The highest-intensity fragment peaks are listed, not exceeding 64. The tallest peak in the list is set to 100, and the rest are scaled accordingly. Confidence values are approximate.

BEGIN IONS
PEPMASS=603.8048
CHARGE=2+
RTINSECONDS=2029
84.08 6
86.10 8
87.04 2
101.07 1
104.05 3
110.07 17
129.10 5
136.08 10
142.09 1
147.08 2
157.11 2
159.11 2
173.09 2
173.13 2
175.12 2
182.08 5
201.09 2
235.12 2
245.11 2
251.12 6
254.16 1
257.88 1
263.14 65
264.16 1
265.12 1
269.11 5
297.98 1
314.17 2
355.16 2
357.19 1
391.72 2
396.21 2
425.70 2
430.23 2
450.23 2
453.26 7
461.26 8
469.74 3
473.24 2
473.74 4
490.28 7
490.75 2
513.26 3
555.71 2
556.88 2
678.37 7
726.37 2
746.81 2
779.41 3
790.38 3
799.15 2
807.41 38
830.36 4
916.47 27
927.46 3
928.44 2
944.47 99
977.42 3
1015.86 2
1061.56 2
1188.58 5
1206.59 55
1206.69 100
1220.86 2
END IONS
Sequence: RPAQPQEHPF, very strong
Elemental formula: C54H79N17O15; Theoretical neutral mass: 1205.5942 Da; Bonds covered: 5 of 9; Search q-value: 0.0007; Protein match: Protein transport protein Sec23B (SEC23B, Q15437); Species: Homo sapiens
Ion assignments: imm Q 101.07, imm H 110.07, internal HP 235.12, b2 254.16, y2 263.14, internal PQE 355.16, b4 453.26, b6 678.37, a7 779.41, b7-NH3 790.38, b7 807.41, a8 916.47, b8 944.47

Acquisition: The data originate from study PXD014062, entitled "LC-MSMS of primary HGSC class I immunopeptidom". The sample material stems from Homo sapiens. No protease digestion was performed before the peptides were measured. The spectra were recorded on Q Exactive HF.